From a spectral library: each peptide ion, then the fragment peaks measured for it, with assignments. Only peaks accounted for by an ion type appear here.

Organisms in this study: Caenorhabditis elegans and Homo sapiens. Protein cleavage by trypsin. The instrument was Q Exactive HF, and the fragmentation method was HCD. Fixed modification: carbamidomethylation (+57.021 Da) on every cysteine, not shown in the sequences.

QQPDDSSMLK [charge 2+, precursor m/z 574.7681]
84.045: 0.29 Q-NH3 immonium
84.081: 0.44 K-NH3 immonium
86.097: 1.00 L/I immonium
101.071: 0.29 a1
104.053: 0.11 M immonium
129.102: 0.56 y1-H2O
130.087: 0.36 y1-NH3
147.113: 0.78 y1
239.115: 0.28 b2-H2O
240.097: 0.29 b2-NH3
257.124: 0.12 b2
260.197: 0.20 y2
328.113: 0.12 internal-PDD
446.709: 0.19 y8(2+)
565.304: 0.11 y5
680.330: 0.11 y6
795.358: 0.12 y7
892.409: 0.41 y8
Estimated probability: 0.99